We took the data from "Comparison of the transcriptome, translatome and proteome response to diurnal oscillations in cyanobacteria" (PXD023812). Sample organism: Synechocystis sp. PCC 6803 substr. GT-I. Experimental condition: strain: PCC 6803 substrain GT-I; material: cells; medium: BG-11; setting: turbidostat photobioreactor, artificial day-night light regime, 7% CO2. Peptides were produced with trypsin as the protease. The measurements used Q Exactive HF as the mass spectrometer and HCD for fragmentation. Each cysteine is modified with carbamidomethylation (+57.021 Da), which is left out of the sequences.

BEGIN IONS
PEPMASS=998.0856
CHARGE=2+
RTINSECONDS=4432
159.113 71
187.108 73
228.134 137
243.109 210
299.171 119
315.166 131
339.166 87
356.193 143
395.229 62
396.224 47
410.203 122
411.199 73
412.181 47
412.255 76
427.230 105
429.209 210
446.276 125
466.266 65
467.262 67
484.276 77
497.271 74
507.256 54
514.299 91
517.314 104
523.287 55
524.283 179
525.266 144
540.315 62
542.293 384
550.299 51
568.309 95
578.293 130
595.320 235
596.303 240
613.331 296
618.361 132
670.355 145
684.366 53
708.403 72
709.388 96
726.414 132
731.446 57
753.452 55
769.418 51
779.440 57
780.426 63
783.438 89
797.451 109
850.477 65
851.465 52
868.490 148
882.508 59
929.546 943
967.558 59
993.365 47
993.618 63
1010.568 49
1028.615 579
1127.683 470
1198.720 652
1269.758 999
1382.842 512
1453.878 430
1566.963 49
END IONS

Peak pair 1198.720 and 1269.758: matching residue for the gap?
The gap equals 71.038 and corresponds to alanine (A), which has a residue mass of 71.037.

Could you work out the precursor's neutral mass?
Using (m/z − 1.00728) × 2, the mass is 1994.157 Da.

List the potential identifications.
SVQNLAIAAVVPTLTAWIK
P(correct): 99%

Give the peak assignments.
m/z 446.276: y3 +WIK
m/z 517.314: y4 +A
m/z 618.361: y5 +T
m/z 731.446: y6 +L
m/z 929.546: y8 +PT
m/z 1028.615: y9 +V
m/z 1127.683: y10 +V
m/z 1198.720: y11 +A
m/z 1269.758: y12 +A
m/z 1382.842: y13 +I
m/z 1453.878: y14 +A
m/z 1566.963: y15 +L
m/z 187.108: b2 +SV
m/z 315.166: b3 +Q
m/z 429.209: b4 +N
m/z 542.293: b5 +L
m/z 613.331: b6 +A
m/z 726.414: b7 +I
m/z 797.451: b8 +A
m/z 868.490: b9 +A
m/z 967.558: b10 +V
m/z 411.199: b4-H2O
m/z 412.181: b4-NH3
m/z 524.283: b5-H2O
m/z 525.266: b5-NH3
m/z 595.320: b6-H2O
m/z 596.303: b6-NH3
m/z 708.403: b7-H2O
m/z 709.388: b7-NH3
m/z 779.440: b8-H2O
m/z 780.426: b8-NH3
m/z 850.477: b9-H2O
m/z 851.465: b9-NH3
m/z 159.113: a2
m/z 514.299: a5
m/z 228.134: internal VQ
m/z 243.109: internal QN
m/z 299.171: internal NLA
m/z 356.193: internal QNL
m/z 412.255: internal NLAI
m/z 427.230: internal QNLA
m/z 484.276: internal PTLTA
m/z 670.355: internal PTLTAW

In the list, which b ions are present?
b2, b3, b4, b5, b6, b7, b8, b9 and b10.

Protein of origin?
Proline--tRNA ligase (proS, P73942), residues 579 to 597.

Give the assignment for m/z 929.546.
m/z 929.546 represents y8, namely the last 8 residues (PTLTAWIK), charge 1+.